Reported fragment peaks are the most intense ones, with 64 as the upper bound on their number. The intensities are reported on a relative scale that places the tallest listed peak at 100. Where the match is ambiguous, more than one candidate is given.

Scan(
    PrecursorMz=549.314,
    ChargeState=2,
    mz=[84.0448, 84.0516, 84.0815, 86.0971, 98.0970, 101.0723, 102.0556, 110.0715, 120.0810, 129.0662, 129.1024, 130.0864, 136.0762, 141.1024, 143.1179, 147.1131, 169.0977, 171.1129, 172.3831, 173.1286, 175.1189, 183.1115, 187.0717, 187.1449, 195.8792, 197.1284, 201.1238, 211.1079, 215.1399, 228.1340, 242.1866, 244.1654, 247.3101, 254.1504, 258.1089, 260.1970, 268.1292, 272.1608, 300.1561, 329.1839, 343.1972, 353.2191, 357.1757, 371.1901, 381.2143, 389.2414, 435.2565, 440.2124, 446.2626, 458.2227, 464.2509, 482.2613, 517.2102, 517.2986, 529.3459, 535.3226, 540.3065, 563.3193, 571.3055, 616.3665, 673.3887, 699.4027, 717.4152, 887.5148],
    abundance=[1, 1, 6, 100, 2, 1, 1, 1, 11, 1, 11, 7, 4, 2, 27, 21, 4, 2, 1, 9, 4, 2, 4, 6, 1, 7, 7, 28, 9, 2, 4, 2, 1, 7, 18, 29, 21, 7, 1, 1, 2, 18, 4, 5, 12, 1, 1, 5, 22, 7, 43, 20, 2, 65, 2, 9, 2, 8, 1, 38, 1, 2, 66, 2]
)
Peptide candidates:
1. LN(-17.03)GLTVAGEIK (prob. 0.75)
Precursor neutral mass: 1096.613 Da
Annotation:
- 86.0971: L/I immonium
- 717.4152: y7
- 517.2986: y5
- 464.2509: b5-H2O
- 616.3665: y6
- 260.1970: y2
- 211.1079: b2
- 143.1179: int. GL-CO
- 446.2626: y4
- 268.1292: b3
- 147.1131: y1
- 482.2613: b5
- 258.1089: int. AGE
- 353.2191: a4
- 381.2143: b4
- 129.1024: y1-H2O
- 173.1286: int. TV-CO
- 215.1399: int. LT
- 563.3193: b6-H2O
- 130.0864: y1-NH3
- 197.1284: int. LT-H2O
- 272.1608: int. GLT
- 201.1238: int. TV
- 254.1504: int. GLT-H2O
- 84.0815: K-NH3 immonium
- 187.1449: int. LT-CO
- 371.1901: int. AGEI
- 357.1757: int. VAGE
- 242.1866: y2-H2O
- 187.0717: int. GE
- 540.3065: prec-H2O++
- 887.5148: y9
- 171.1129: int. GL
- 228.1340: int. VAG
- 183.1115: a2
- 699.4027: y7-H2O
- 300.1561: int. GEI
- 329.1839: int. TVAG
- 102.0556: E immonium
- 84.0448: E-H2O immonium
- 129.0662: int. AG
- 101.0723: int. AG-CO
- 435.2565: y9-H2O++
- 389.2414: y3

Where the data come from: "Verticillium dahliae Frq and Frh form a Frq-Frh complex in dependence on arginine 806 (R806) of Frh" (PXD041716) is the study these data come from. Sample source (organism): Verticillium dahliae JR2. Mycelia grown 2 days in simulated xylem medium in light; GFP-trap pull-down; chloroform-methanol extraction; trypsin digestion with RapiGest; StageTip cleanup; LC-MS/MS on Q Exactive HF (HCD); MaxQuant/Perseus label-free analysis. The digesting enzyme was trypsin. MS/MS acquired on Q Exactive HF. Peaks come from MaxQuant's processed lists, in which most multiply charged fragments are given as 1+.